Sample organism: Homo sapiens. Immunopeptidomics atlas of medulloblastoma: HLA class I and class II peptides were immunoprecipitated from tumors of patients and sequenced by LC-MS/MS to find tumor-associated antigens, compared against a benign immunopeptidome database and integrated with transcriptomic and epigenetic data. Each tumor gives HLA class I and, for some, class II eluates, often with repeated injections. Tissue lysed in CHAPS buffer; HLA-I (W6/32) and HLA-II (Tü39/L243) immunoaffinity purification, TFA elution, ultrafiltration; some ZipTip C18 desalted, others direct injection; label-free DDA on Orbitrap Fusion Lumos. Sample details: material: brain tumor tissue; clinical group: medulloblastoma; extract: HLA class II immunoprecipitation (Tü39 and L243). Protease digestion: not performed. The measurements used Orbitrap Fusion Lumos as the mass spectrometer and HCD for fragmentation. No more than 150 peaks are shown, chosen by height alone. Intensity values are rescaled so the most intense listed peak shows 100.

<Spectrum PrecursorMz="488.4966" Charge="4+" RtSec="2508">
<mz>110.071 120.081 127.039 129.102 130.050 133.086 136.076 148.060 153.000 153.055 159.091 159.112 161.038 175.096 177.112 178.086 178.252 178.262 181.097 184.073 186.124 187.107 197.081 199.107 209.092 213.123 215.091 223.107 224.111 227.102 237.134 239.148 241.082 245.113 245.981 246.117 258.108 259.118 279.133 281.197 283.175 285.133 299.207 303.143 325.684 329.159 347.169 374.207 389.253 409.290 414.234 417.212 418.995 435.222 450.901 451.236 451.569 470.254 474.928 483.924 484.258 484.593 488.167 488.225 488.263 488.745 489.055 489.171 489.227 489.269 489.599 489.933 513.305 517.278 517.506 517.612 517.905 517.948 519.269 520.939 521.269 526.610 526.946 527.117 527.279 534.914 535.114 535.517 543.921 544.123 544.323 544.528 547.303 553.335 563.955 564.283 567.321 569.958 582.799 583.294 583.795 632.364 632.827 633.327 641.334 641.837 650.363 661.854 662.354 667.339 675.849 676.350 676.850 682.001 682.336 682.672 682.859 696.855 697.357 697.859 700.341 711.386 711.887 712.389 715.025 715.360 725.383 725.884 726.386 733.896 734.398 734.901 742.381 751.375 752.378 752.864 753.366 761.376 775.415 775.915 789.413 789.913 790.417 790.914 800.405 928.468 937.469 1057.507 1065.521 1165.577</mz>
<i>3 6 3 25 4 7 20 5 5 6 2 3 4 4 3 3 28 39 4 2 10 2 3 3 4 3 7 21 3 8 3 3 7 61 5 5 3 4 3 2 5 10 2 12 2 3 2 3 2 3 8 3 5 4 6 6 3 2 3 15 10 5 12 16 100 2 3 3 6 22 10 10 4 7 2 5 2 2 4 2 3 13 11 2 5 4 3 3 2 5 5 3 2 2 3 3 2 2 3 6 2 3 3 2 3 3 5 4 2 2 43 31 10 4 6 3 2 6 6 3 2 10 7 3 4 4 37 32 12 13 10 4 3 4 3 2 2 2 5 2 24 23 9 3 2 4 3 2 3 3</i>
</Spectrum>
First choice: GKIDVHWTRAGEVQEPE
Probability correct: 0.99
PTMs: none; Molecular formula: C85H131N25O28; Cleavages seen: 11 of 16; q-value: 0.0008; Order taken from the database: G1-K2, W7-R9, A10-E12
Labelled peaks:
immonium H 110.07
y1-H2O 130.05
y1 148.06
immonium W 159.09
b2 186.12
b4-NH3++ 199.11
y2-H2O 227.10
y2 245.11
y2 iso1 246.12
int AGE 258.11
b3-H2O 281.20
b3 299.21
b6++ 325.68
b4 414.23
b12+++ 450.90
b12+++ iso1 451.24
b12+++ iso2 451.57
b13+++ 483.92
b13+++ iso1 484.26
b13+++ iso2 484.59
b5 513.31
b14+++ 526.61
b14+++ iso1 526.95
b14+++ iso2 527.28
b9++ 547.30
b6 650.36
b12-NH3++ 667.34
b12++ 675.85
b12++ iso1 676.35
b12++ iso2 676.85
b13++ 725.38
b13++ iso1 725.88
b13++ iso2 726.39
b14++ 789.41
b14++ iso1 789.91
b14++ iso2 790.42
b14++ iso3 790.91